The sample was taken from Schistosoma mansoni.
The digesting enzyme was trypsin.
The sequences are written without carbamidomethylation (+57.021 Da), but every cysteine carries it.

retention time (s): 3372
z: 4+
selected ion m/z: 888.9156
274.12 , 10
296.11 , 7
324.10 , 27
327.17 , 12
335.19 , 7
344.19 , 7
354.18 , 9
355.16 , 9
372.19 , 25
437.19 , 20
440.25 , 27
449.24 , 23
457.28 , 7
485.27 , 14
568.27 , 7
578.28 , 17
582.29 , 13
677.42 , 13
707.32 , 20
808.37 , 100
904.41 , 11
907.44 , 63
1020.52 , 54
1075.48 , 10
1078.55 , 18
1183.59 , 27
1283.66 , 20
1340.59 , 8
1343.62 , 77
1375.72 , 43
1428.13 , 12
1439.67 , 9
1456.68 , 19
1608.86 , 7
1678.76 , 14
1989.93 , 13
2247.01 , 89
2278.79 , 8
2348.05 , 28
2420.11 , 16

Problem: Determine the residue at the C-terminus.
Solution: That is lysine (K).

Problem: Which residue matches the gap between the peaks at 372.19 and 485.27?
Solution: The distance between the peaks is 113.08, which fits the residue mass of leucine or isoleucine (L/I), 113.08.

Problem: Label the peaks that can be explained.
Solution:
mz,ion
335.19,y3 +STK
449.24,y4 +N
578.28,y5 +E
707.32,y6 +E
808.37,y7 +T
907.44,y8 +V
1020.52,y9 +L
1183.59,y10 +Y
1343.62,y11 +C
1456.68,y12 +I
1989.93,y17
1075.48,y18^2 +C
2247.01,y19 +P
2348.05,y20 +T
1428.13,y24^2
372.19,b4
485.27,b5 +L
1439.67,y12-NH3
354.18,b4-H2O
355.16,b4-NH3
582.29,b6-NH3
344.19,a4
457.28,a5
274.12,CL internal
296.11,YC-CO internal
324.10,YC internal
437.19,YCL internal

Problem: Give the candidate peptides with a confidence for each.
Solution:
* IGSNLNVYCLATPCHTTGHICYLVTEENSTK, high, 99%

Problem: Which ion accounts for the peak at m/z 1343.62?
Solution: m/z 1343.62 represents y11, namely the last 11 residues (CYLVTEENSTK), charge 1+.

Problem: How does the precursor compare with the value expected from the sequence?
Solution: The computed m/z is 888.9194; the error is therefore -4.2 ppm.

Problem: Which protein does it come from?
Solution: hydroxyacylglutathione hydrolase (G4VRK1), residues 102 to 132.